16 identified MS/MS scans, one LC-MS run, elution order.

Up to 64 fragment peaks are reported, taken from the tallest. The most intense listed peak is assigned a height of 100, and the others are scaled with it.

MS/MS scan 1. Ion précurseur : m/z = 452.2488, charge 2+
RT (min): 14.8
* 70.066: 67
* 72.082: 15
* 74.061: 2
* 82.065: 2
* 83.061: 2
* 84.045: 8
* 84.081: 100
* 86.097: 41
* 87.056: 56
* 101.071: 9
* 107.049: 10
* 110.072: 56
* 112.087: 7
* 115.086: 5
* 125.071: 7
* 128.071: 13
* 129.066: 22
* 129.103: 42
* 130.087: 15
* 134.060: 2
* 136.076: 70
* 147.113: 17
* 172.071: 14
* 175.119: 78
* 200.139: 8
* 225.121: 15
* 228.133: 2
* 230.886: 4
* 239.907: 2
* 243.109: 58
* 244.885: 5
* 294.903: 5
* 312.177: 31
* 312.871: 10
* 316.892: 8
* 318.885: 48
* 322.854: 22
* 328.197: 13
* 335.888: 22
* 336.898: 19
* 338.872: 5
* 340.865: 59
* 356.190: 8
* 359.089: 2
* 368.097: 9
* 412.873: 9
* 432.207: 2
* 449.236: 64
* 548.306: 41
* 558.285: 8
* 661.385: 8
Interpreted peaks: 175.12 is y1 | 312.18 is y2 | 449.24 is y3 | 548.31 is y4 | 661.39 is y5 | 129.07 is b2 | 243.11 is b3 | 356.19 is b4 | 432.21 is y3-NH3 | 101.07 is a2 | 328.20 is a4 | 72.08 is imm V | 86.10 is imm L/I | 87.06 is imm N | 110.07 is imm H | 112.09 is imm R-NH3
Peptide matches:
#1 AGNLVHHR (prob. 0.99)
Precursor error: -0.5 ppm
Bond coverage: 6 of 7
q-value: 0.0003
Stretches of unproven order: A1-G2

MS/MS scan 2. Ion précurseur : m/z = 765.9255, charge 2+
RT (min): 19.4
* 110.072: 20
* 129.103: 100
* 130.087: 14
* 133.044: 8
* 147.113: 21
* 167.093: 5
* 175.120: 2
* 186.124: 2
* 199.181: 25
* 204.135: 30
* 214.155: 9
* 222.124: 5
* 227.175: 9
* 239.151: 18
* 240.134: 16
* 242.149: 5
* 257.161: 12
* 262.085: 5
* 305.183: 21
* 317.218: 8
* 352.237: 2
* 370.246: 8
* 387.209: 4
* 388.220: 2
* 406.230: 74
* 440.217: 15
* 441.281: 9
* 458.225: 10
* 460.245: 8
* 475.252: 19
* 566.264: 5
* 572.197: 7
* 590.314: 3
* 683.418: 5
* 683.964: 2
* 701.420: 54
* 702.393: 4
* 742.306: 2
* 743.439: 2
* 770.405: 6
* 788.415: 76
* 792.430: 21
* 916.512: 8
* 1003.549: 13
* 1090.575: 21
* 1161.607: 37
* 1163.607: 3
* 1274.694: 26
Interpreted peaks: 147.11 is y1 | 317.22 is y3 | 590.31 is y6 | 788.42 is y8 | 916.51 is y9 | 1003.55 is y10 | 1090.58 is y11 | 1161.61 is y12 | 1274.69 is y13 | 257.16 is b2 | 370.25 is b3 | 441.28 is b4 | 743.44 is b7 | 129.10 is y1-H2O | 130.09 is y1-NH3 | 770.41 is y8-H2O | 239.15 is b2-H2O | 240.13 is b2-NH3 | 352.24 is b3-H2O
Peptide matches:
#1 KQIASSKPTGSEGLK (prob. 0.98)
Precursor error: -3.2 ppm
Bond coverage: 9 of 14
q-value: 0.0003
Stretches of unproven order: K1-Q2, P8-T9, G10-E12, G13-L14

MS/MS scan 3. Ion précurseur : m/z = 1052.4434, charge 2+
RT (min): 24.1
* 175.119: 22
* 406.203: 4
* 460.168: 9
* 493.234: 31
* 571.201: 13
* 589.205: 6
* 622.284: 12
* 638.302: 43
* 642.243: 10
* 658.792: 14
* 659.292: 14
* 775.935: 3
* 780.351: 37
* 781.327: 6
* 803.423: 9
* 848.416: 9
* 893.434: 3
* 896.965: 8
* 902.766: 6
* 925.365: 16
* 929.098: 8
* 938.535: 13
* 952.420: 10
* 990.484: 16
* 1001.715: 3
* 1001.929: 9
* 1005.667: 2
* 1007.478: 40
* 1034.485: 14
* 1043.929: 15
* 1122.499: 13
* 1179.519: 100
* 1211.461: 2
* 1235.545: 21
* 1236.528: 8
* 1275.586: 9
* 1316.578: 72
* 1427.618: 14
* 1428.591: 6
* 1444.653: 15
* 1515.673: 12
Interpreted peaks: 175.12 is y1 | 406.20 is y4 | 493.23 is y5 | 622.28 is y6 | 780.35 is y8 | 893.43 is y9 | 1007.48 is y10 | 1122.50 is y11 | 1179.52 is y12 | 1316.58 is y13 | 658.79 is y13++ | 1444.65 is y14 | 1515.67 is y15 | 460.17 is b5 | 589.21 is b6 | 925.37 is b9 | 1211.46 is b12 | 1427.62 is y14-NH3 | 571.20 is b6-H2O | 642.24 is b7-H2O | 1043.93 is precursor-NH3++ | 659.29 is y13++ M+1
Peptide matches:
#1 SADGEEAQHGDNLGTESSGSR (prob. 0.99)
Precursor error: -0.7 ppm
Bond coverage: 13 of 20
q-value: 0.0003
Stretches of unproven order: S1-E5, G14-T15, S18-S20

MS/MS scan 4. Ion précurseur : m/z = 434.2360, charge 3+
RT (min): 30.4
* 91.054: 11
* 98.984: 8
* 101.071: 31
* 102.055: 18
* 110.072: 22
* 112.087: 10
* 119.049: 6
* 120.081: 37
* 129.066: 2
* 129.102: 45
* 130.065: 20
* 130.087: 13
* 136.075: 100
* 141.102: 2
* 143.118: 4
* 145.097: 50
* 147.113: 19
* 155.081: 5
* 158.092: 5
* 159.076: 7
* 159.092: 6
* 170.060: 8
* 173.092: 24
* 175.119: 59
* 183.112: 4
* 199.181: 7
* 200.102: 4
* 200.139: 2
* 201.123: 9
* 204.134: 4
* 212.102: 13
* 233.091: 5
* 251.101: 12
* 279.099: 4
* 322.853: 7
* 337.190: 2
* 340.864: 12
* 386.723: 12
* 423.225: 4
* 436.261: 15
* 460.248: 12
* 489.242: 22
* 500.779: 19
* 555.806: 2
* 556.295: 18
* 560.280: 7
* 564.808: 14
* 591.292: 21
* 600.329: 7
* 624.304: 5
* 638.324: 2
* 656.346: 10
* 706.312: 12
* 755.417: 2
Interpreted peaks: 175.12 is y1 | 337.19 is y5++ | 386.72 is y6++ | 436.26 is y7++ | 500.78 is y8++ | 564.81 is y9++ | 600.33 is y10++ | 173.09 is b2 | 158.09 is y1-NH3 | 656.35 is y5-NH3 | 755.42 is y6-NH3 | 555.81 is y9-H2O++ | 556.30 is y9-NH3++ | 155.08 is b2-H2O | 145.10 is a2 | 101.07 is imm Q | 102.06 is imm E | 112.09 is imm R-NH3
Peptide matches:
#1 TAQEVVNEVRR (prob. 0.99)
Precursor error: -2.6 ppm
Bond coverage: 7 of 10
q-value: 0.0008
Stretches of unproven order: N7-R10

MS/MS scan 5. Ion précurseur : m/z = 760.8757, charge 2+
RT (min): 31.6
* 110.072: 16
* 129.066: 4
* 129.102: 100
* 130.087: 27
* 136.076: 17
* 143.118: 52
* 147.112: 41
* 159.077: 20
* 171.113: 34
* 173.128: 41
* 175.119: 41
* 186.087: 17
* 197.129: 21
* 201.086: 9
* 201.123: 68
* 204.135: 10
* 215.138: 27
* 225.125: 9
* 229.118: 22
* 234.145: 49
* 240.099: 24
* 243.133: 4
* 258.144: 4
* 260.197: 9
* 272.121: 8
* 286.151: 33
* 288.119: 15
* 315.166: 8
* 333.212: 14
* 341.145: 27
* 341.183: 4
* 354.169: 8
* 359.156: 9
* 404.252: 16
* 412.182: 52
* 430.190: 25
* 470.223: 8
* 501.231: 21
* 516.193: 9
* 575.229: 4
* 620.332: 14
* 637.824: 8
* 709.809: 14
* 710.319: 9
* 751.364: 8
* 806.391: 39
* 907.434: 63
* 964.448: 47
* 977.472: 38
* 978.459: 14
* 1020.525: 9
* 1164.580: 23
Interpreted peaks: 147.11 is y1 | 234.15 is y2 | 333.21 is y3 | 404.25 is y4 | 620.33 is y6 | 806.39 is y8 | 907.43 is y9 | 1020.53 is y10 | 1164.58 is y12 | 229.12 is b2 | 501.23 is b5 | 129.10 is y1-H2O | 130.09 is y1-NH3 | 637.82 is y13-H2O++ | 201.12 is a2 | 258.14 is int GSL | 288.12 is int TGE
Peptide matches:
#1 VEQGSLTGESEAVSK (prob. 0.99)
Precursor error: +0.2 ppm
Bond coverage: 10 of 14
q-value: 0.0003
Stretches of unproven order: V1-E2, G4-S5, G8-E9, S10-E11

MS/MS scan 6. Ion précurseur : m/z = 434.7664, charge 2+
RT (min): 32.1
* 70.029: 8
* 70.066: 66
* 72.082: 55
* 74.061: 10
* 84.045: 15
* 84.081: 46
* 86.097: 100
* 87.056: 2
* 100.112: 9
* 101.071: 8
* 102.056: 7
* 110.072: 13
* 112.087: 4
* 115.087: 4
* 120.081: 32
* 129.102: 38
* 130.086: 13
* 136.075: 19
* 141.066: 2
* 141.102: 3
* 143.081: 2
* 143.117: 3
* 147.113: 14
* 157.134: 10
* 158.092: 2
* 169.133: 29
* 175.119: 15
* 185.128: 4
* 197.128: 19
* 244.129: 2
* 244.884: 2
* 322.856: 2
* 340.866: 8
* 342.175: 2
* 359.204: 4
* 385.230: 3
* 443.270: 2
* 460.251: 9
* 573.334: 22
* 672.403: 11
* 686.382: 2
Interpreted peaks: 175.12 is y1 | 359.20 is y3 | 460.25 is y4 | 573.33 is y5 | 672.40 is y6 | 385.23 is y7++ | 197.13 is b2 | 158.09 is y1-NH3 | 342.18 is y3-NH3 | 169.13 is a2 | 70.07 is imm P | 72.08 is imm V | 74.06 is imm T | 86.10 is imm L/I | 112.09 is imm R-NH3
Peptide matches:
#1 VPVLTPSR (prob. 0.99)
Precursor error: +0.5 ppm
Bond coverage: 6 of 7
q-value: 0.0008
Stretches of unproven order: P6-S7

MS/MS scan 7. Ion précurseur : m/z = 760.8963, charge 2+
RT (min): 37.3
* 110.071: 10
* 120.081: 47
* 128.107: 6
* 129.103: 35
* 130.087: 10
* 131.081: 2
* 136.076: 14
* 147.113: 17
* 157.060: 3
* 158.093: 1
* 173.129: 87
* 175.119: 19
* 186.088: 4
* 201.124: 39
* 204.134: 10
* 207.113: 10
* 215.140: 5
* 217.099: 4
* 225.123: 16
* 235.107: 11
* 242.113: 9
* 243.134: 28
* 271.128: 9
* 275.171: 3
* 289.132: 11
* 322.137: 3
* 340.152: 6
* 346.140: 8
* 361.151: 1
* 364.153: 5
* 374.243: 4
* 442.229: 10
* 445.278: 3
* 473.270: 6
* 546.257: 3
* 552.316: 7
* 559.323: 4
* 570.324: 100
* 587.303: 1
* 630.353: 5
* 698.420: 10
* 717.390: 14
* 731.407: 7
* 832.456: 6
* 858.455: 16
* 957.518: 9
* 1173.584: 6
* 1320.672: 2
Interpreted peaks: 147.11 is y1 | 204.13 is y2 | 275.17 is y3 | 473.27 is y5 | 570.32 is y6 | 698.42 is y7 | 858.46 is y8 | 957.52 is y9 | 1173.58 is y11 | 587.30 is y11++ | 1320.67 is y12 | 201.12 is b2 | 129.10 is y1-H2O | 130.09 is y1-NH3 | 552.32 is y6-H2O | 546.26 is b5-H2O | 173.13 is a2 | 207.11 is int FS-CO | 217.10 is int FS-H2O | 235.11 is int FS | 289.13 is int C(+57.02)K | 346.14 is int FSE-H2O | 364.15 is int FSE | 120.08 is imm F
Peptide matches:
#1 TVFSEVC(+57.02)KPPTAGK (prob. 0.90)
Precursor error: +5.0 ppm
Bond coverage: 10 of 13
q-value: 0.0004
Stretches of unproven order: T1-V2, S4-E5, P10-T11

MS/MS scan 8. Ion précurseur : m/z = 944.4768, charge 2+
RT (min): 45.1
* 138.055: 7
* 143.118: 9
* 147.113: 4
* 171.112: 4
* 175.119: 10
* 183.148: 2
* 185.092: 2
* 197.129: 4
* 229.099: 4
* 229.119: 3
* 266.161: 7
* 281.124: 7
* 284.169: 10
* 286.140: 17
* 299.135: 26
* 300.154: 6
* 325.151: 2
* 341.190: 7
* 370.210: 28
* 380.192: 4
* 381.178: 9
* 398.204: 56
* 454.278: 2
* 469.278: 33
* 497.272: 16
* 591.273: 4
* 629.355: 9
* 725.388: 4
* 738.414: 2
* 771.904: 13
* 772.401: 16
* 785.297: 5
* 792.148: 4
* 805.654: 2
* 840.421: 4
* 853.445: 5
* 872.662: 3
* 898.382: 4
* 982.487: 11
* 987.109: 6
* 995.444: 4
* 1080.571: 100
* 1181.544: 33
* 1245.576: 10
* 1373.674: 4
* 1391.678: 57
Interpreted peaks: 147.11 is y1 | 284.17 is y2 | 725.39 is y6 | 840.42 is y7 | 1181.54 is y10 | 591.27 is y10++ | 1391.68 is y12 | 197.13 is b2 | 398.20 is b4 | 497.27 is b5 | 266.16 is y2-H2O | 1373.67 is y12-H2O | 380.19 is b4-H2O | 381.18 is b4-NH3 | 370.21 is a4 | 469.28 is a5 | 281.12 is int PSN-H2O | 299.14 is int PSN
Peptide matches:
#1 VPSNVPLPEDDAEQLHK (prob. 0.99)
Precursor error: +0.9 ppm
Bond coverage: 8 of 16
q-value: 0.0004
Stretches of unproven order: V1-P2, S3-N4, P6-L7, P8-D10, A12-L15

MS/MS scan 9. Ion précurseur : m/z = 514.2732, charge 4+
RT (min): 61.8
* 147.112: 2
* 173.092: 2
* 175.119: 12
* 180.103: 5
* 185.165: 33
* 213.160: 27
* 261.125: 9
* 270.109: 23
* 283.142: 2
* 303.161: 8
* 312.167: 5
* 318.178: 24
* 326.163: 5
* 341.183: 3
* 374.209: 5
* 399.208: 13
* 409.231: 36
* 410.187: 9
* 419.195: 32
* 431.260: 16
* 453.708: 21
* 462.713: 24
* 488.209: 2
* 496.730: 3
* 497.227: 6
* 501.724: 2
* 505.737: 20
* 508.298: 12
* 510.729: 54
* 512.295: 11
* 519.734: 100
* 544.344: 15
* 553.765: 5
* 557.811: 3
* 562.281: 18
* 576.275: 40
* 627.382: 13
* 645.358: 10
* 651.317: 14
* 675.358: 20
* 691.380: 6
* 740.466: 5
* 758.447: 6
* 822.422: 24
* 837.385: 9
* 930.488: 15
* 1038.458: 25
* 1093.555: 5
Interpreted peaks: 147.11 is y1 | 318.18 is y3 | 431.26 is y4 | 544.34 is y5 | 691.38 is y6 | 651.32 is b5 | 326.16 is b5++ | 837.39 is b7 | 419.20 is b7++ | 462.71 is b8++ | 1038.46 is b9 | 519.73 is b9++ | 576.28 is b10++ | 627.38 is y6-CH4SO | 740.47 is y7-CH4SO | 410.19 is b7-H2O++ | 453.71 is b8-H2O++ | 510.73 is b9-H2O++ | 261.13 is int IM(+15.99) | 374.21 is int IM(+15.99)L
Peptide matches:
#1 ELRDHADSNIVIM(+15.99)LIGNK (prob. 0.99)
Precursor error: +0.5 ppm
Bond coverage: 10 of 17
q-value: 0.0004
Stretches of unproven order: E1-H5, A6-D7, V11-I12, G16-N17
Likely co-fragmented peptide: VLVLALGDLHVPHR, 3+, precursor 513.64. Ions: 175.12 is y1 | 213.16 is b2 | 409.23 is y3 | 508.30 is y4 | 645.36 is y5 | 930.49 is y8

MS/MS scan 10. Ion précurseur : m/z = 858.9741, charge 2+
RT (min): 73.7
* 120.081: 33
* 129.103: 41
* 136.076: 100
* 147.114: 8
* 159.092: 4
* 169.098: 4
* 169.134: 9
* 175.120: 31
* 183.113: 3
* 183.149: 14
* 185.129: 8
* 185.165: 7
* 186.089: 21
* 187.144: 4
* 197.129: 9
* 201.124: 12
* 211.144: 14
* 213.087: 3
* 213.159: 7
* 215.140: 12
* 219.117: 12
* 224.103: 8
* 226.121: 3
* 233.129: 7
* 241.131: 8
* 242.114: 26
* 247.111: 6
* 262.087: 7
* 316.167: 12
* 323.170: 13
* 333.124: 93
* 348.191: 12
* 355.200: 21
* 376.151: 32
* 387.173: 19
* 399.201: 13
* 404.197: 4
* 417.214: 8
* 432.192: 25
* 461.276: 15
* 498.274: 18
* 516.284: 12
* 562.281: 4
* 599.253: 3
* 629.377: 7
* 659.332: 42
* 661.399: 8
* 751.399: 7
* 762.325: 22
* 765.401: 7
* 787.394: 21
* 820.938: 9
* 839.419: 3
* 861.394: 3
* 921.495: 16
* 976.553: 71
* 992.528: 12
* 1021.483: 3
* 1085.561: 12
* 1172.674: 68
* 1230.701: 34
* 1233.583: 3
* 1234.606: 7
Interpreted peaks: 147.11 is y1 | 348.19 is y4 | 461.28 is y5 | 976.55 is y10 | 1172.67 is y12 | 186.09 is b2 | 333.12 is b3 | 432.19 is b4 | 129.10 is y1-H2O | 404.20 is a4 | 316.17 is int PAF | 417.21 is int PAFT | 516.28 is int PAFTV | 120.08 is imm F
Peptide matches:
#1 ANM(+15.99)VLPVPAFTVLSGGK (prob. 0.99)
Precursor error: +3.3 ppm
Bond coverage: 8 of 16
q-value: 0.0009
Stretches of unproven order: A1-N2, P6-V7, P8-V12, S14-G16

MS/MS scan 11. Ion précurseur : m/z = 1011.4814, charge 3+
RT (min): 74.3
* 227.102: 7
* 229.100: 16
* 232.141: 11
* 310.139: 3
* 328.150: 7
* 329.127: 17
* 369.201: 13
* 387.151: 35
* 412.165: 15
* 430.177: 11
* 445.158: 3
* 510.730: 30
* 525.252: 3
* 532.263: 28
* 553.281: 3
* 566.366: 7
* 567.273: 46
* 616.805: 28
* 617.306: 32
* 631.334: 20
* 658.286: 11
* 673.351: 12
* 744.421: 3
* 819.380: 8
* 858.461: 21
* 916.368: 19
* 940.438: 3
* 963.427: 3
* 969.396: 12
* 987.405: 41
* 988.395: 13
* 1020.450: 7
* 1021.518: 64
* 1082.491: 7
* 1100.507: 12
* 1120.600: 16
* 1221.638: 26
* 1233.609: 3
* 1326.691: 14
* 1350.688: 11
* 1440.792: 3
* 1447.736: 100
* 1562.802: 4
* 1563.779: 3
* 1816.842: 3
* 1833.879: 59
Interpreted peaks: 232.14 is y2 | 369.20 is y3 | 532.26 is y4 | 631.33 is y5 | 744.42 is y6 | 858.46 is y7 | 1021.52 is y8 | 1120.60 is y9 | 1221.64 is y10 | 1350.69 is y11 | 1447.74 is y12 | 1833.88 is y16 | 329.13 is b3 | 430.18 is b4 | 658.29 is b6 | 916.37 is b8 | 987.41 is b9 | 1100.51 is b10 | 1816.84 is y16-NH3 | 412.17 is b4-H2O | 525.25 is b5-H2O | 969.40 is b9-H2O | 1082.49 is b10-H2O | 227.10 is int PE | 310.14 is int PET-H2O | 328.15 is int PET | 387.15 is int PSSD | 445.16 is int DEEA
Peptide matches:
#1 C(+57.02)PATIDEEAIVPSSDPETVYNIVYHGR (prob. 0.99)
Precursor error: -0.3 ppm
Bond coverage: 18 of 26
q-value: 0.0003
Stretches of unproven order: C1-A3, I5-D6, P12-D15, G26-R27

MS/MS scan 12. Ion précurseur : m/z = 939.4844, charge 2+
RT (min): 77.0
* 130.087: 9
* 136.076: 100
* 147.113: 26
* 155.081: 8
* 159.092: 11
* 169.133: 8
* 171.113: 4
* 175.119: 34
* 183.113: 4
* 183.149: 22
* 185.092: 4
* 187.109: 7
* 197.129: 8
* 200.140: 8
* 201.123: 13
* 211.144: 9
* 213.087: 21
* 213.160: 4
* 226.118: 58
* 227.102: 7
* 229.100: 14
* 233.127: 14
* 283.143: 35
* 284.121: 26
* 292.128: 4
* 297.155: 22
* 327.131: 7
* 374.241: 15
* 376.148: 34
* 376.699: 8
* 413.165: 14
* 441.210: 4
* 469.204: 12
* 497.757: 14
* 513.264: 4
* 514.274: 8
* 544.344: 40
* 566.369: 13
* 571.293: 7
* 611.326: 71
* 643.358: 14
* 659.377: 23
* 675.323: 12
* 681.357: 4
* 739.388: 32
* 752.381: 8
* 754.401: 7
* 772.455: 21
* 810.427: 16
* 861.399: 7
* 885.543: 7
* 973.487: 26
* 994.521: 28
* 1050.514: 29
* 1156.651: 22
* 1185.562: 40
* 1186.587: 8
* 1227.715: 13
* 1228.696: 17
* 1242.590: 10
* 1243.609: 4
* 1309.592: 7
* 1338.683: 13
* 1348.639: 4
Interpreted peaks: 147.11 is y1 | 374.24 is y3 | 544.34 is y5 | 659.38 is y6 | 772.46 is y7 | 885.54 is y8 | 1156.65 is y11 | 1227.72 is y12 | 130.09 is y1-NH3 | 283.14 is a2 | 297.16 is int PQA | 376.15 is int YDP | 469.20 is int PQAGD | 136.08 is imm Y
Peptide matches:
#1 FYDPQAGDVLIDGINLK (prob. 0.99)
Precursor error: -1.5 ppm
Bond coverage: 8 of 16
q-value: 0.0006
Stretches of unproven order: F1-Q5, G7-V9, G13-I14, N15-L16

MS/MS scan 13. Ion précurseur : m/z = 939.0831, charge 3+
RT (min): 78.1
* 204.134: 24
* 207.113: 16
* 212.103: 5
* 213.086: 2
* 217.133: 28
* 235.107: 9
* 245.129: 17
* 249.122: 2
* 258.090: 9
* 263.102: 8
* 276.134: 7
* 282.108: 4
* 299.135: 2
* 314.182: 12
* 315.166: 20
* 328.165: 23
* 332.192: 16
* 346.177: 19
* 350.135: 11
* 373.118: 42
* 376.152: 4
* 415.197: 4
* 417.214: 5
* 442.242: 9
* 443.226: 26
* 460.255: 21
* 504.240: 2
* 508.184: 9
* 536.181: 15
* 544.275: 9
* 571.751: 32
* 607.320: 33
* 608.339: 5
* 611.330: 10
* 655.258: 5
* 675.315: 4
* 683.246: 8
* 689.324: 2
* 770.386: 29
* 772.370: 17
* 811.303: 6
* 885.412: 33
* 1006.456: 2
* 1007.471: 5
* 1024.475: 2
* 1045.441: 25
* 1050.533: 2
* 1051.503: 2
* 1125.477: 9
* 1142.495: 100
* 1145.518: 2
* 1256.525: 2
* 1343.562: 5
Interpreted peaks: 204.13 is y2 | 332.19 is y3 | 460.26 is y4 | 607.32 is y5 | 770.39 is y6 | 885.41 is y7 | 1045.44 is y8 | 1142.50 is y9 | 571.75 is y9++ | 1256.53 is y10 | 1343.56 is y11 | 314.18 is y3-H2O | 315.17 is y3-NH3 | 442.24 is y4-H2O | 443.23 is y4-NH3 | 1125.48 is y9-NH3 | 207.11 is int FS-CO | 212.10 is int NP | 217.13 is int PF-CO | 235.11 is int FS | 245.13 is int PF | 249.12 is int FT | 258.09 is int PC(+57.02) | 263.10 is int FD | 276.13 is int FQ | 299.14 is int SNP | 328.17 is int PFT-H2O | 346.18 is int PFT | 350.14 is int SFD | 373.12 is int PC(+57.02)D | 417.21 is int PFTA | 536.18 is int PC(+57.02)DY | 683.25 is int PC(+57.02)DYF | 811.30 is int PC(+57.02)DYFQ
Peptide matches:
#1 VSPFTAGSQTFSFDSNPC(+57.02)DYFQQGK (prob. 0.90)
Precursor error: +1.5 ppm
Bond coverage: 10 of 24
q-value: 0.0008
Stretches of unproven order: V1-D14, G24-K25

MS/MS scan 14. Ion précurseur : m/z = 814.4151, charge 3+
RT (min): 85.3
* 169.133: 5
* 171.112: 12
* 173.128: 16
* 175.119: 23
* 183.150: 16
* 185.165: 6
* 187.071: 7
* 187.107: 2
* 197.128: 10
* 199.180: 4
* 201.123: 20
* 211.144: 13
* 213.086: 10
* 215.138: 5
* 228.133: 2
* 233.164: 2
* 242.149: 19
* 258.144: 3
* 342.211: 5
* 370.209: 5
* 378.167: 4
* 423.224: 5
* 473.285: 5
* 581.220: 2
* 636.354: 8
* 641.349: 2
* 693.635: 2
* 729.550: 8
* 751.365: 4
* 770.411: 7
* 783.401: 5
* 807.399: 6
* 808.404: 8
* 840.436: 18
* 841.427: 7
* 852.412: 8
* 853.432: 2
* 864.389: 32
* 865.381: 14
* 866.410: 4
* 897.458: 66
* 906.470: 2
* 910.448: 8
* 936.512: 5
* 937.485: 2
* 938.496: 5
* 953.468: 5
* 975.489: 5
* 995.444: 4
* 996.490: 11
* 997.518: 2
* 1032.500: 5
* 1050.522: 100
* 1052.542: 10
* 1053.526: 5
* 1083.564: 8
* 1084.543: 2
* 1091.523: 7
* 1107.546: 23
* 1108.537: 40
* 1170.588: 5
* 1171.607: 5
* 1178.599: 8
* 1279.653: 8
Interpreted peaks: 175.12 is y1 | 473.29 is y4 | 636.35 is y5 | 840.44 is y7 | 897.46 is y8 | 1083.56 is y10 | 1170.59 is y11 | 201.12 is b2 | 770.41 is b7 | 173.13 is a2 | 808.40 is precursor-H2O+++ | 423.22 is int PDPI
Peptide matches:
#1 ISPDPIFLTSEASSVGGFYAINR (prob. 0.90)
Precursor error: -1.6 ppm
Bond coverage: 9 of 22
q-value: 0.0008
Stretches of unproven order: I1-S2, P3-F7, L8-A12, S14-V15, G17-F18, A20-N22

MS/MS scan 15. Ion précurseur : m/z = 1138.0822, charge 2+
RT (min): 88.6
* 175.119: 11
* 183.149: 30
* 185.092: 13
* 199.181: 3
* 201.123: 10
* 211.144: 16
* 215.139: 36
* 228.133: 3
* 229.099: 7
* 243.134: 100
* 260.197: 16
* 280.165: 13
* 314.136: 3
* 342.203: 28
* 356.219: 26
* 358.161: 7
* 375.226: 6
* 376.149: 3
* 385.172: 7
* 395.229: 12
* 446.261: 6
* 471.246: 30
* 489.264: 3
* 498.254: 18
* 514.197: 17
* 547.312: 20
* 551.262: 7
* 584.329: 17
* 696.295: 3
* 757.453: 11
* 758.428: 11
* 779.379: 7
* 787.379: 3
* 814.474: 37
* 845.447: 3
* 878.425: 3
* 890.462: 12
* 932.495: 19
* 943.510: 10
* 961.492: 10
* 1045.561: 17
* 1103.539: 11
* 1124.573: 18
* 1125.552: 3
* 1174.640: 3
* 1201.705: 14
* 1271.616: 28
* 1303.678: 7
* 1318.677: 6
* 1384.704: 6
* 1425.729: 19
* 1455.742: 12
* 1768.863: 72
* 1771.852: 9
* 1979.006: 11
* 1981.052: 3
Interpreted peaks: 260.20 is y2 | 375.23 is y3 | 446.26 is y4 | 547.31 is y5 | 757.45 is y7 | 814.47 is y8 | 943.51 is y9 | 1318.68 is y12 | 243.13 is b2 | 356.22 is b3 | 584.33 is b5 | 215.14 is a2 | 342.20 is int IID | 358.16 is int DIE | 471.25 is int EIID | 498.25 is int PITAD
Peptide matches:
#1 LEIIDIEMNNFEGPITADIK (prob. 0.98)
Precursor error: +2.0 ppm
Bond coverage: 11 of 19
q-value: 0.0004
Stretches of unproven order: L1-E2, I4-D5, I6-M8, N9-F11, P14-I15, I19-K20

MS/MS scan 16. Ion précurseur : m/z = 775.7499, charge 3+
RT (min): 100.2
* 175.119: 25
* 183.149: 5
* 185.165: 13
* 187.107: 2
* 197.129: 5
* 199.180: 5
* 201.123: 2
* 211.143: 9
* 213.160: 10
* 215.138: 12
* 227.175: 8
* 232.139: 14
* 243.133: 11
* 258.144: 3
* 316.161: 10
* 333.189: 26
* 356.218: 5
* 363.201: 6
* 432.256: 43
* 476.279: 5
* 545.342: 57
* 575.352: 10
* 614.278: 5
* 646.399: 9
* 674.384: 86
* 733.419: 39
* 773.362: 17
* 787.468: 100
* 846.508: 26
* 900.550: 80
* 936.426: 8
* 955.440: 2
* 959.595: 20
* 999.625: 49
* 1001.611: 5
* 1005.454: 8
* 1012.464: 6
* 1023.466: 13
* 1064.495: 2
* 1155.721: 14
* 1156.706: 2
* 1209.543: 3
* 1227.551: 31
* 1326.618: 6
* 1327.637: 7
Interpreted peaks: 175.12 is y1 | 232.14 is y2 | 333.19 is y3 | 432.26 is y4 | 545.34 is y5 | 674.38 is y6 | 787.47 is y7 | 900.55 is y8 | 999.63 is y9 | 1155.72 is y11 | 773.36 is b7 | 936.43 is b8 | 1023.47 is b9 | 1227.55 is b11 | 614.28 is b11++ | 1326.62 is b12 | 316.16 is y3-NH3 | 1005.45 is b9-H2O | 1209.54 is b11-H2O | 187.11 is a2 | 185.17 is int VL-CO | 199.18 is int LL-CO | 201.12 is int VT | 213.16 is int VL | 215.14 is int LE-CO | 227.18 is int LL | 243.13 is int LE | 258.14 is int EK | 356.22 is int LLE
Peptide matches:
#1 VDEKSDVYSFGVVLLELVTGR (prob. 0.99)
Precursor error: +0.6 ppm
Bond coverage: 14 of 20
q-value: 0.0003
Stretches of unproven order: V1-V7

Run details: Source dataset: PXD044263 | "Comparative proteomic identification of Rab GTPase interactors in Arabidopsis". Sample species: Arabidopsis thaliana. Sample details: strain: Col-0; material: roots; treatment: naphthyl acetic acid; dose: 5 µM; time: 3 days after treatment (17 days growth); medium: 0.3x Murashige and Skoog, 1% sucrose, liquid; extract: anti-GFP co-immunoprecipitation of crosslinked microsomes. The digestion used trypsin. The data come from Q Exactive.